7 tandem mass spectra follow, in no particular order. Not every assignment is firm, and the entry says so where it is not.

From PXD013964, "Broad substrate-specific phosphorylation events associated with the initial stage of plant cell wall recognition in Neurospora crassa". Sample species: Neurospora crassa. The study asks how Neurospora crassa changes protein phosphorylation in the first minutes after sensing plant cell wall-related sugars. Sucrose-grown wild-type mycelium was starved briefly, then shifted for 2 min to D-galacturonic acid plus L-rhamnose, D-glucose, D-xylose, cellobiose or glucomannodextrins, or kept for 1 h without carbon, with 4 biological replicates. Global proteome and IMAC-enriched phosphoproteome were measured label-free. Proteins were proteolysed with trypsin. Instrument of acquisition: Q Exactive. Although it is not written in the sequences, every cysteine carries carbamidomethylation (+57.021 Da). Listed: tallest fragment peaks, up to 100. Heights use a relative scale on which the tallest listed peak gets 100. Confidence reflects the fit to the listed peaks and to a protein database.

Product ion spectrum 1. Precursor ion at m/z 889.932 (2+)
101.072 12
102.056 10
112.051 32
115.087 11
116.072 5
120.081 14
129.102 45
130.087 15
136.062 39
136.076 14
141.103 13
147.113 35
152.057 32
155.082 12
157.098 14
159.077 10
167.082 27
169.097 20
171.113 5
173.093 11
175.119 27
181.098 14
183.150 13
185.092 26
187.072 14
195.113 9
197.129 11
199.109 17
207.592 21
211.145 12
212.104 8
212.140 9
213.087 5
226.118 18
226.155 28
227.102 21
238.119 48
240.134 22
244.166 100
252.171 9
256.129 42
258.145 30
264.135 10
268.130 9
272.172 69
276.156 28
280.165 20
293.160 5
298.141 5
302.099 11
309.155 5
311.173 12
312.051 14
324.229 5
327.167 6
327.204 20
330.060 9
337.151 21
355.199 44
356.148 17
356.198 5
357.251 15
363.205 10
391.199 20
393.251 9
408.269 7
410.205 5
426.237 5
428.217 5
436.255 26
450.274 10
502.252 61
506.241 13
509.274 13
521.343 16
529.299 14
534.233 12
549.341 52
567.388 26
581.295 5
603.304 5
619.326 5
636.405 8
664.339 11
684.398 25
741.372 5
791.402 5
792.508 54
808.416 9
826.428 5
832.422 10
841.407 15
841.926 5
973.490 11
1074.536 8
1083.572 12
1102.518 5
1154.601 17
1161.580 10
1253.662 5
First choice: ATPSAVASATAS[Phospho]PTLEPK
Posterior probability: 45%
Lower-ranked matches: ATPSAVAS[Phospho]ATASPTLEPK - 30%; ATPSAVASAT[Phospho]ASPTLEPK - 15%
Same sequence; the site is what is uncertain.
Matched peaks (best match): 244.166 -> y2+; 129.102 -> y1-H2O+; 355.199 -> y3-H2O+; 147.113 -> y1+; 226.155 -> y2-H2O+; 684.398 -> y6+; 1154.601 -> y12-H3PO4+; 130.087 -> y1-NH3+; 509.274 -> b6-H2O+; 155.082 -> b2-H2O+; 1083.572 -> y11-H3PO4+; 173.093 -> b2+; 102.056 -> imm. E; 410.205 -> b5-H2O+; 1253.662 -> y13-H3PO4+; 428.217 -> b5+

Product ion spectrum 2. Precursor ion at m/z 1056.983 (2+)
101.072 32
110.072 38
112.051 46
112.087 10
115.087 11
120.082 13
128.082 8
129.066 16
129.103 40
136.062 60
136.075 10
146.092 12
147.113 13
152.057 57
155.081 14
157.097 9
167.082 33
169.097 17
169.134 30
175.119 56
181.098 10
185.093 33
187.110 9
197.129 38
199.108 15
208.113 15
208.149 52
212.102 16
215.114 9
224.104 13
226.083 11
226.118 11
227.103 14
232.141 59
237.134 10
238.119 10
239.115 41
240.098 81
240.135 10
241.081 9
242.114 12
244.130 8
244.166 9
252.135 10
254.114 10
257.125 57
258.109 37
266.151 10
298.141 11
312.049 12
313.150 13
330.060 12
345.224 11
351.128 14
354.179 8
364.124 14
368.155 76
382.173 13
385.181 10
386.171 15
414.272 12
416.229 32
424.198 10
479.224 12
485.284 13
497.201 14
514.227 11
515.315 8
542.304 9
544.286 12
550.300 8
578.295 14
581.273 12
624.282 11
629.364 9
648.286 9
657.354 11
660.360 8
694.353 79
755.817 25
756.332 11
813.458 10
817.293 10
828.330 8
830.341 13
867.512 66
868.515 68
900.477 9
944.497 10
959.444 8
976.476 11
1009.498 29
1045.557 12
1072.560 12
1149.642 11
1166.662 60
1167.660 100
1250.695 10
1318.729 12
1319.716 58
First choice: QQQEQQQATMLNTS[Phospho]AIGR via the M+1 peak
Posterior probability: 80%
Lower-ranked matches: QQQEQQQATMLNT[Phospho]SAIGR via the M+1 peak - 10%
Same sequence; the site is what is uncertain.
Matched peaks (best match): 240.098 -> b2-NH3+; 368.155 -> b3-NH3+; 232.141 -> y2+; 257.125 -> b2+; 175.119 -> y1+; 239.115 -> b2-H2O+; 101.072 -> a1+; 497.201 -> b4-NH3+; 485.284 -> y5-H3PO4+; 1045.557 -> y10-H3PO4+; 345.224 -> y3+; 514.227 -> b4+; 385.181 -> b3+; 813.458 -> y8-H3PO4+; 112.087 -> imm. R-NH3; 944.497 -> y9-H3PO4+; 215.114 -> y2-NH3+

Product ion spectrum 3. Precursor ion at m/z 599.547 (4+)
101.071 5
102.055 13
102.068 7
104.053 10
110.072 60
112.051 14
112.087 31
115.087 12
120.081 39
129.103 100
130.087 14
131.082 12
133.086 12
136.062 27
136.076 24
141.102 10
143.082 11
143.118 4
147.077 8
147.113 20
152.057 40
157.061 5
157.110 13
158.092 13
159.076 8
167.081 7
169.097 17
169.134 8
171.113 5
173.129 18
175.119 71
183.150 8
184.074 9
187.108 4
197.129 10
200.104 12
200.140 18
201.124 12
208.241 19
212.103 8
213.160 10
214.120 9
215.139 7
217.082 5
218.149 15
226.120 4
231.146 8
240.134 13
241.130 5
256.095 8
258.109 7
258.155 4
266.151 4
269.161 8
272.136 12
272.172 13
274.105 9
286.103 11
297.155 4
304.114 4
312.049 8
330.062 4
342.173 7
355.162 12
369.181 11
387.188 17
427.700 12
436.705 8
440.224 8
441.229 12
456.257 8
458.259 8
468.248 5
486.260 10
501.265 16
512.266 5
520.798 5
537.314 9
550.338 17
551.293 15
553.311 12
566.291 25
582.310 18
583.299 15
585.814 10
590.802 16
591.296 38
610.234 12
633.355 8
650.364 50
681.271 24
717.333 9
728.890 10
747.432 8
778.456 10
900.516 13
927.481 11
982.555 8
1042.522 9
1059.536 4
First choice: RQS[Phospho]SAAVSASTGDLGFKPPPSPR via the M+2 peak
Posterior probability: 65%
Lower-ranked matches: RQSS[Phospho]AAVSASTGDLGFKPPPSPR via the M+2 peak - 30%
Same sequence; the site is what is uncertain.
Matched peaks (best match): 175.119 -> y1+; 650.364 -> y6+; 120.081 -> imm. F; 112.087 -> imm. R-NH3; 681.271 -> b6+; 387.188 -> internal TGDL; 583.299 -> b6-H3PO4+; 157.110 -> y1-H2O+; 158.092 -> y1-NH3+; 272.172 -> y2+; 553.311 -> y5+; 610.234 -> b5+; 486.260 -> y20++++; 778.456 -> y7+; 274.105 -> internal TGD; 456.257 -> y4+; 256.095 -> internal TGD-H2O; 982.555 -> y9+; 342.173 -> y3-NH3+; 101.071 -> imm. Q

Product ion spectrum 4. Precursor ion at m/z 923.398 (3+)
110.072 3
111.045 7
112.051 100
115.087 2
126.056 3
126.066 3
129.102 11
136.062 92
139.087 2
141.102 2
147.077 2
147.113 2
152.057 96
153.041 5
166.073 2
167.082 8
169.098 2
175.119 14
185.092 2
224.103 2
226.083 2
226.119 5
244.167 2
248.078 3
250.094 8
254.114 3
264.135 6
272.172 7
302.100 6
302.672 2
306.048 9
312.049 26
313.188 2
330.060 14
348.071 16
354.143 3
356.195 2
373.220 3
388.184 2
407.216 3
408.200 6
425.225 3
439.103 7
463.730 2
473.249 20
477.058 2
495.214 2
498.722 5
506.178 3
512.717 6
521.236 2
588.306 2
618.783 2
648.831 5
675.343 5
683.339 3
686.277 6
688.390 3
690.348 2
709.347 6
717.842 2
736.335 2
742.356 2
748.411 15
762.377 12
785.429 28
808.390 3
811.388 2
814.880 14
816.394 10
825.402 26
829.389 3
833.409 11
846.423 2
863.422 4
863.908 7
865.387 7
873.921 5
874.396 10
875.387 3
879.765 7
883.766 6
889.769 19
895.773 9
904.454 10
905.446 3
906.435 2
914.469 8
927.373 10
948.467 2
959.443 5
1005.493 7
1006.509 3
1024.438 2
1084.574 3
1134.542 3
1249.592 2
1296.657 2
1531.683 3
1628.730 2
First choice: QGRT[Phospho]PTGPS[Phospho]PPPANDETAASSTNPTR via the M+1 peak
Posterior probability: 75%
Lower-ranked matches: QGRTPT[Phospho]GPS[Phospho]PPPANDETAASSTNPTR via the M+1 peak - 10%; anything else - 15%
Same sequence; the site is what is uncertain.
Matched peaks (best match): 175.119 -> y1+; 814.880 -> y16++; 762.377 -> y7+; 833.409 -> y8+; 816.394 -> y8-NH3+; 904.454 -> y9+; 1005.493 -> y10+; 408.200 -> y8-H2O++; 675.343 -> y6+; 863.422 -> y17++; 875.387 -> b8+; 506.178 -> b4-NH3+; 373.220 -> y3+; 425.225 -> b4-H3PO4+; 1531.683 -> y15+; 1134.542 -> y11+; 1628.730 -> y16+; 356.195 -> y3-NH3+; 588.306 -> y5+; 521.236 -> b10-H3PO4++

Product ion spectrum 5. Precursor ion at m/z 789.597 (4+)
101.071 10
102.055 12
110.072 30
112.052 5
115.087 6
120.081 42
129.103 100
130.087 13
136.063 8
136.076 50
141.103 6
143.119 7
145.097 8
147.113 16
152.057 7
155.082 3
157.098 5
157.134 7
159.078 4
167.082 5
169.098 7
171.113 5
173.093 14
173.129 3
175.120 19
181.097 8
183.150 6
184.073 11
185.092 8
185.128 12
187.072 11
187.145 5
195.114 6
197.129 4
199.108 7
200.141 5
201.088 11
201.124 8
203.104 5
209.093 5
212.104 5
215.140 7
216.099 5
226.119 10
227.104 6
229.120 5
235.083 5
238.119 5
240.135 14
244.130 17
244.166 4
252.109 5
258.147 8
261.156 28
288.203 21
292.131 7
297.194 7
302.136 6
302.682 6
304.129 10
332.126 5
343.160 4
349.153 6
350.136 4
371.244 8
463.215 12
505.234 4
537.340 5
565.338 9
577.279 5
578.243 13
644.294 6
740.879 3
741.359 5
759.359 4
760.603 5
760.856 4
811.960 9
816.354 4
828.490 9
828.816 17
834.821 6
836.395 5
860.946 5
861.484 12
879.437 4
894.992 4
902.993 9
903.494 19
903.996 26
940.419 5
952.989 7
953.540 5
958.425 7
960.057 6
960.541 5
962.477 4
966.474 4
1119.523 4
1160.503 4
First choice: KEEGAEGSTSPAT[Phospho]EALKDITNETHN[Deamidated]SDNK via the M+1 peak
Posterior probability: 70%
Lower-ranked matches: anything else - 30%
Matched peaks: 129.103 -> y1-H2O+; 110.072 -> imm. H; 261.156 -> y2+; 244.130 -> y2-NH3+; 147.113 -> y1+; 240.135 -> b2-H2O+; 130.087 -> y1-NH3+; 578.243 -> y5+; 463.215 -> y4+; 102.055 -> imm. E; 185.092 -> b3-H2O++; 258.147 -> b2+; 958.425 -> b10-H2O+; 644.294 -> b6+; 349.153 -> y6-H2O++; 1160.503 -> y10+; 816.354 -> y7+

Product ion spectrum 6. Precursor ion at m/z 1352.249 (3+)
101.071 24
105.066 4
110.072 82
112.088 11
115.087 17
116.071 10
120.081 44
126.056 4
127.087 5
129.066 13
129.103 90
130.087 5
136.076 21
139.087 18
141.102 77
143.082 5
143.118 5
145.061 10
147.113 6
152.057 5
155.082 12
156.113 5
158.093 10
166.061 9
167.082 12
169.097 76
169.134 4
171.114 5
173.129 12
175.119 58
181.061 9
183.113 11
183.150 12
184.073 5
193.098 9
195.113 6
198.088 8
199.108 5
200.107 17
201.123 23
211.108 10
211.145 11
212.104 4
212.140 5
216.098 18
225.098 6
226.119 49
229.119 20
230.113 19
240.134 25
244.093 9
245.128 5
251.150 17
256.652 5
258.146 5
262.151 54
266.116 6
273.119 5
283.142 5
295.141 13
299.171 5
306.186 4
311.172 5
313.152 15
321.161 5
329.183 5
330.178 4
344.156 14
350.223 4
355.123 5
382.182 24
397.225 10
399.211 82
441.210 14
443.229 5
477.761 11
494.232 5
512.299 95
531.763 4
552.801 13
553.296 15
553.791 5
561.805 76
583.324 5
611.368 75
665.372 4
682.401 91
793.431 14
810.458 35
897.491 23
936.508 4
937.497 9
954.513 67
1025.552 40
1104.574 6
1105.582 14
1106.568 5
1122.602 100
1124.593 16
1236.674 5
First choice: VASAIEET[Phospho]N[Deamidated]SSDSDETFVYDSNPPDHPRPPRYHSR via the M+1 peak
Posterior probability: 15%
Lower-ranked matches: VASAIEETNS[Phospho]SDSDETFVYDSNPPDHPRPPRYHSR via the M+2 peak - 5%; VASAIEETNSS[Phospho]DSDETFVYDSNPPDHPRPPRYHSR via the M+2 peak - 5%; VASAIEET[Phospho]NSSDSDETFVYDSN[Deamidated]PPDHPRPPRYHSR via the M+1 peak - 5%; anything else - 70%
Matched peaks (best match): 399.211 -> y3+; 110.072 -> imm. H; 175.119 -> y1+; 262.151 -> y2+; 120.081 -> imm. F; 240.134 -> b3-H2O+; 382.182 -> y3-NH3+; 136.076 -> imm. Y; 230.113 -> internal ASA; 200.107 -> y3++; 553.296 -> b6-H2O+; 112.088 -> imm. R-NH3; 158.093 -> y1-NH3+; 583.324 -> y9++; 171.114 -> b2+; 329.183 -> b4+; 245.128 -> y2-NH3+; 143.118 -> a2+; 258.146 -> b3+; 311.172 -> b4-H2O+; 212.104 -> internal ASA-H2O

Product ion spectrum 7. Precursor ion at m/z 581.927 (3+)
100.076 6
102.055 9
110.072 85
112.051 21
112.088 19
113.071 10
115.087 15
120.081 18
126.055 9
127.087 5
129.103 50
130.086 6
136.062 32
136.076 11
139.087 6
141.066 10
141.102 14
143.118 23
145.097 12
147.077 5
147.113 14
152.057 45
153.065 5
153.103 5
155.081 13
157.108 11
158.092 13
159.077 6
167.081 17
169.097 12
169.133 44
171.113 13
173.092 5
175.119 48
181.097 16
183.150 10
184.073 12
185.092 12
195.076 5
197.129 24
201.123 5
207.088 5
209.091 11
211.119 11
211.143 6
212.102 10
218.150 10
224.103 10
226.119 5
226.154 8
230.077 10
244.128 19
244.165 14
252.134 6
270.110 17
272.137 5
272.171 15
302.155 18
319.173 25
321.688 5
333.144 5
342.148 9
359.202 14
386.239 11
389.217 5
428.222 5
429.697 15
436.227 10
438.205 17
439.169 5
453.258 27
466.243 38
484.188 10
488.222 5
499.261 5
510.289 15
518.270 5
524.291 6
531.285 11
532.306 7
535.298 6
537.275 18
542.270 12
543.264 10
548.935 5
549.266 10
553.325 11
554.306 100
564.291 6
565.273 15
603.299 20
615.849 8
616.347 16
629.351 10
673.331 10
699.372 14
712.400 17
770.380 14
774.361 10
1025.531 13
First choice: ARS[Phospho]STGLDTGNHFGSR via the M+1 peak
Posterior probability: 55%
Lower-ranked matches: ARSS[Phospho]TGLDTGNHFGSR via the M+1 peak - 20%; ARSST[Phospho]GLDTGNHFGSR via the M+1 peak - 15%
Same sequence; the site is what is uncertain.
Matched peaks (best match): 110.072 -> imm. H; 175.119 -> y1+; 466.243 -> y4+; 319.173 -> y3+; 603.299 -> y5+; 112.088 -> imm. R-NH3; 302.155 -> y5++; 120.081 -> imm. F; 438.205 -> y8++; 429.697 -> y8-NH3++; 770.380 -> b8-H3PO4+; 158.092 -> y1-NH3+; 542.270 -> b6-H3PO4+; 157.108 -> y1-H2O+; 211.119 -> b2-NH3+; 774.361 -> y7+; 549.266 -> prec-H3PO4+++ isotope; 543.264 -> y10-H2O++; 548.935 -> prec-H3PO4+++